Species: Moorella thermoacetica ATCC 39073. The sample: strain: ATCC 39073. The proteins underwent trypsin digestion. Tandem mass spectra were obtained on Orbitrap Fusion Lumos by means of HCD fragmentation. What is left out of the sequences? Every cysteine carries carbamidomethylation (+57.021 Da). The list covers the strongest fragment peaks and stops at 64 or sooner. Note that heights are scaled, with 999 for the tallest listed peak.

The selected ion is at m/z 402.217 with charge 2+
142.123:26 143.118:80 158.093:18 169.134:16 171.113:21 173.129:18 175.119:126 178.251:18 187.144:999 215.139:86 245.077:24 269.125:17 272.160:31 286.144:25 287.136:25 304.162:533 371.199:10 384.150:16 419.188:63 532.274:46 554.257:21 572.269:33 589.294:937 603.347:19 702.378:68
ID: TLGIDER, probability 0.99
Monoisotopic mass: 802.4185 Da
Intensity explained: 95%
Backbone bonds with an ion: 6 of 6
Neutral mass: 802.419 Da
Residues the ladder does not order: none
Explained peaks: int. LG-CO 143.118; y1-NH3 158.093; int. LG 171.113; y1 175.119; a2 187.144; b2 215.139; int. DE 245.077; b3 272.160; y5-H2O^2+ 286.144; y2-NH3 287.136; y2 304.162; y3 419.188; y4 532.274; y5-NH3 572.269; y5 589.294; y6 702.378